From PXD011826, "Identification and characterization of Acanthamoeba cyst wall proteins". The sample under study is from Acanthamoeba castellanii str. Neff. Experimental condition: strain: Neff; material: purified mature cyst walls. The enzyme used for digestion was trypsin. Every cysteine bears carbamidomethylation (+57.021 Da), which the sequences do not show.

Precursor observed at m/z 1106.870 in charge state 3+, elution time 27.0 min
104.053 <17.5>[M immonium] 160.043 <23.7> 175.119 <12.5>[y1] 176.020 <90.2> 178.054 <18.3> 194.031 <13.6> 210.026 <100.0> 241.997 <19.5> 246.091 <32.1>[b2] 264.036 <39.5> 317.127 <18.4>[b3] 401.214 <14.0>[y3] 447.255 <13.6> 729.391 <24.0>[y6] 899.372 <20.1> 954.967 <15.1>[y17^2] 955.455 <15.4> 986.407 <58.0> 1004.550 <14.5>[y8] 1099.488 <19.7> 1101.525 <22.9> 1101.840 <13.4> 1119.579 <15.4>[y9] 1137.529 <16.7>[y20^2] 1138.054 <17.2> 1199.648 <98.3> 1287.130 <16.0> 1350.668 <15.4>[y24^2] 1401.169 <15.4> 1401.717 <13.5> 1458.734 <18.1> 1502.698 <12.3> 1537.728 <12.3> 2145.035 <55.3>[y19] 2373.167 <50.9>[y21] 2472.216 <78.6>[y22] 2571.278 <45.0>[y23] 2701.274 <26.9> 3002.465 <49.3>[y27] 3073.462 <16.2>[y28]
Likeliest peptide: MNASNTEVVVEHVGGPNATYEDFKSQLPER
Assignment confidence: fairly confident
PTMs: none | Bond coverage: 14 of 29 | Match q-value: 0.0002 | Protein: Actophorin, putative (ACA1_296340, L8HMC3) | Species: Acanthamoeba castellanii | Measured neutral mass: 3317.588 Da